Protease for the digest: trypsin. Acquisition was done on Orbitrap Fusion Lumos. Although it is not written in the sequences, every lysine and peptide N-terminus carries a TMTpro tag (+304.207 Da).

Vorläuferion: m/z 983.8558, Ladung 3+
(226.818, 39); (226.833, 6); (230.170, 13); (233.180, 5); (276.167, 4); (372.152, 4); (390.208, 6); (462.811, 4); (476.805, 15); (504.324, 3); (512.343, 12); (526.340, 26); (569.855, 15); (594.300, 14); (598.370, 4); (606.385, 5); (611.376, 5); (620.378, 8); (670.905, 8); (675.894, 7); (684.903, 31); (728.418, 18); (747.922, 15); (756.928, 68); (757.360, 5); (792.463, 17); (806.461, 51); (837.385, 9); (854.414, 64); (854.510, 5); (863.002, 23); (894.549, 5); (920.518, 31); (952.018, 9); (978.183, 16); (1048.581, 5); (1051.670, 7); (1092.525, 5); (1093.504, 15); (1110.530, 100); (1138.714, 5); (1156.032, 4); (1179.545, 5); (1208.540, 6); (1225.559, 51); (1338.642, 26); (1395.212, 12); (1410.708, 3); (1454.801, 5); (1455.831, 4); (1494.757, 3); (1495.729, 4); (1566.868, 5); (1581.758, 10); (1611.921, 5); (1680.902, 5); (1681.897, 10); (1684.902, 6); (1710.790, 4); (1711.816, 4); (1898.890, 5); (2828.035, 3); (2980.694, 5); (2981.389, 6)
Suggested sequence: GKGTVSTESGVLN[+0.9840]QQPYGFNTR 0.99
Modified residues: deamidation on N13
Molecular formula: C116[13C]14H207N31[15N]4O42
Measured neutral mass: 2948.546 Da
Stretches of unproven order: G1-T4, G18-F19, T21-R22
Assignments: y2+ 276.167, internal-N[+0.9840]QQ 372.152, y3+ 390.208, b4++ 476.805, b5++ 526.340, b6++ 569.855, y5+ 594.300, b7-H2O++ 611.376, b7++ 620.378, b8-H2O++ 675.894, b8++ 684.903, b9++ 728.418, b10-H2O++ 747.922, b10++ 756.928, y6+ 757.360, b11++ 806.461, y7-NH3+ 837.385, y7+ 854.414, b12++ 863.002, b13++ 920.518, prec-NH3+++ 978.183, b15++ 1048.581, b5+ 1051.670, y9-H2O+ 1092.525, y9-NH3+ 1093.504, y9+ 1110.530, b6+ 1138.714, y10-NH3+ 1208.540, y10+ 1225.559, y11+ 1338.642, b9+ 1455.831, y14+ 1581.758, b11+ 1611.921, y15+ 1710.790, y17+ 1898.890